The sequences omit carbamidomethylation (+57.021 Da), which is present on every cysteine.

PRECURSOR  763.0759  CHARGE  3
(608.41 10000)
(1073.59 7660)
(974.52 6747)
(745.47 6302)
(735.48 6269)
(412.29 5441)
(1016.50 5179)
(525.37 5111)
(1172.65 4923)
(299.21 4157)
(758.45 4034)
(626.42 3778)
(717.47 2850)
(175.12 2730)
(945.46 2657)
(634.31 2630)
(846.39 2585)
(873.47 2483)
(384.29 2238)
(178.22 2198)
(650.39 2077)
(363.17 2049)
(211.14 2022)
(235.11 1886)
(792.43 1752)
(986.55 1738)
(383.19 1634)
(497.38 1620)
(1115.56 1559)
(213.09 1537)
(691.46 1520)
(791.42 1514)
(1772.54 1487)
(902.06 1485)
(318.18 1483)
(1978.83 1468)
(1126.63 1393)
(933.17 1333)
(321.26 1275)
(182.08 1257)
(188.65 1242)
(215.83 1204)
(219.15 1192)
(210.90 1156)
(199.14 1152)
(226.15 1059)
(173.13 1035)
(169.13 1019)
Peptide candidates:
1. NDKLYPDVAVVVTDVENLKR: almost certain
Mods: none
Elemental formula: C101H167N27O33
Monoisotopic mass: 2286.2220 Da
Mass error: -7.0 ppm
Matched intensity: 34%
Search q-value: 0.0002
Source protein: Ferrous iron transport protein B (Fjoh_0962, A5FLB8)
Stretches of unproven order: N1-Y5, P6-D7, V15-K19
Matched peaks: {"175.12": "y1", "383.19": "int(PDVA)", "634.31": "b5", "758.45": "y6", "846.39": "b7", "873.47": "y7", "945.46": "b8", "974.52": "y8", "1016.50": "b9", "1073.59": "y9", "1115.56": "b10", "1172.65": "y10"}

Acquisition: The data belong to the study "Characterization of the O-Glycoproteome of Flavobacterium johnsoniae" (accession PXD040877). Material from Flavobacterium johnsoniae UW101 was analysed. The sample: strain: UW101; material: soluble fraction; extract: SDS-PAGE gel bands, trypsin digest. Proteolytic enzyme: trypsin. The instrument was Orbitrap Fusion Lumos.